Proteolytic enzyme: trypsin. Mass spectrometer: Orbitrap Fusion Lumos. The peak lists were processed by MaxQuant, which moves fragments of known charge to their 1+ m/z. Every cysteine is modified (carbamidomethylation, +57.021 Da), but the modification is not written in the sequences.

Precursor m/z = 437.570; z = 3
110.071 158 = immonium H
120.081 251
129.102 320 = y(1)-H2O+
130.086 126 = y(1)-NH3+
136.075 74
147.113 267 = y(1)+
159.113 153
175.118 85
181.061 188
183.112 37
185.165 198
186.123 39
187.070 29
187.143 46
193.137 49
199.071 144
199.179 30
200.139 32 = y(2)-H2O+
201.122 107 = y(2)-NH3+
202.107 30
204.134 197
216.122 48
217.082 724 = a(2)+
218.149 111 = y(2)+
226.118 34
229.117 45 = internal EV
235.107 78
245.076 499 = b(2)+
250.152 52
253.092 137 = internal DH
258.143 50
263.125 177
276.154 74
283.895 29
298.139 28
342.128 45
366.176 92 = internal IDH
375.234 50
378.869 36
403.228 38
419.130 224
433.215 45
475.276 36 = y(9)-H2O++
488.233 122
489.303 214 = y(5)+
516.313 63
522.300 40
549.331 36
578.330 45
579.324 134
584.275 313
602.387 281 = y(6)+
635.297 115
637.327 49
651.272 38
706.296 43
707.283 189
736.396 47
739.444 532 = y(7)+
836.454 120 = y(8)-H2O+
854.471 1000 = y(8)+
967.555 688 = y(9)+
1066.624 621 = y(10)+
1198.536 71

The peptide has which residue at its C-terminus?
It is lysine (K).

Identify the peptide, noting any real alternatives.
DEVIDHLGTIAK (confidence 99%)

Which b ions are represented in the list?
b2.

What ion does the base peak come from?
The ion observed at m/z 854.471 is y(8)+. It represents the last 8 residues (DHLGTIAK), charge 1+.

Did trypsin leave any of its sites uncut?
Missed sites: 0.

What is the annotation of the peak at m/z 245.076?
You are looking at b(2)+ at m/z 245.076, which corresponds to the first 2 residues (DE), charge 1+.